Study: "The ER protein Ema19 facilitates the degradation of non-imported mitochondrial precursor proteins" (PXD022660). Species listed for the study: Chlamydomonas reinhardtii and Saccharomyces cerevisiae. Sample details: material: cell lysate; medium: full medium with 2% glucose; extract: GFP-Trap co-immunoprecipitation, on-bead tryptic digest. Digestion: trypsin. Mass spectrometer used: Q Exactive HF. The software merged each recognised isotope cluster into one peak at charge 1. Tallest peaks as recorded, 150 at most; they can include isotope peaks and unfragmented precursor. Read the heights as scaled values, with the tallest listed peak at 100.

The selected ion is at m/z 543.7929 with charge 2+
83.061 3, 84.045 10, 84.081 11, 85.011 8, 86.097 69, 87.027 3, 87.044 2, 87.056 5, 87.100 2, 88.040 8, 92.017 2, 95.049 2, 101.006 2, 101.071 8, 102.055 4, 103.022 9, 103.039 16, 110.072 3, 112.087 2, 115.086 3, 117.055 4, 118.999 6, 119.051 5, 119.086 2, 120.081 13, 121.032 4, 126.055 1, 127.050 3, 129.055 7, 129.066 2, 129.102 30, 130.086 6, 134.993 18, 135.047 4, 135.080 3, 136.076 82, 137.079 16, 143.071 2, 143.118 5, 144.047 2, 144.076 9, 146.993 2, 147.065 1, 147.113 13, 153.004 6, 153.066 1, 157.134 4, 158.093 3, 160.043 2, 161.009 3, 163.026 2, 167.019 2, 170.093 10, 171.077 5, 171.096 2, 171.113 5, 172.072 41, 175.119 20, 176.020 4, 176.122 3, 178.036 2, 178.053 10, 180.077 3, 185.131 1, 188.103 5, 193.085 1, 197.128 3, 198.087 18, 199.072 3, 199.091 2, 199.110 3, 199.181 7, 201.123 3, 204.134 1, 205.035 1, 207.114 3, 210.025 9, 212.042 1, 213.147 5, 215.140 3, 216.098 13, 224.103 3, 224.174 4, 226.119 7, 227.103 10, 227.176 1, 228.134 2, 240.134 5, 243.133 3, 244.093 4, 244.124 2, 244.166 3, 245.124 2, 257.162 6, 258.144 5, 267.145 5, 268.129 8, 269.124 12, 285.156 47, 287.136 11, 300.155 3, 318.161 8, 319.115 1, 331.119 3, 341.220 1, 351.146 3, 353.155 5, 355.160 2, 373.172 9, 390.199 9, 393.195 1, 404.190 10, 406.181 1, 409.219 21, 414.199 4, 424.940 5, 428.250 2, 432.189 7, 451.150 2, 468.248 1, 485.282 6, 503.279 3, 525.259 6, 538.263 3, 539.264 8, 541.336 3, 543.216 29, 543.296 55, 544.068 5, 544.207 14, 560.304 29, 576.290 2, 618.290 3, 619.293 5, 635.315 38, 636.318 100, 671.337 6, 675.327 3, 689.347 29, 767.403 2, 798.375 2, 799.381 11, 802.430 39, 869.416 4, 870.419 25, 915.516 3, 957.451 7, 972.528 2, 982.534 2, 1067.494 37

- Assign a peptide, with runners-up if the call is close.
  NGLLEGLNEK, 99%

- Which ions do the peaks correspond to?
  86.10 -> imm. L/I; 285.16 -> b_3; 172.07 -> b_2; 802.43 -> y_7; 129.10 -> y_1-H2O; 560.30 -> y_5; 689.35 -> y_6; 147.11 -> y_1; 84.08 -> imm. K-NH3; 84.05 -> imm. E-H2O; 373.17 -> y_3-NH3; 390.20 -> y_3; 144.08 -> a_2; 268.13 -> b_3-NH3; 130.09 -> y_1-NH3; 671.34 -> y_6-H2O; 257.16 -> a_3; 267.15 -> b_3-H2O; 87.06 -> a_1; 258.14 -> y_2-H2O; 414.20 -> EGLN internal; 102.06 -> imm. E; 300.16 -> LEG internal; 503.28 -> y_4; 915.52 -> y_8; 972.53 -> y_9

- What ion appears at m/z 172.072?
  The peak at m/z 172.072 belongs to b_2, i.e. the first 2 residues (NG), charge 1+.

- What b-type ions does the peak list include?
  b2 and b3.

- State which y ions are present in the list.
  y1, y3, y4, y5, y6, y7, y8 and y9.

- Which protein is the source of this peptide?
  Ubiquitin carboxyl-terminal hydrolase 6 (UBP6, P43593, Saccharomyces cerevisiae), residues 274 to 283.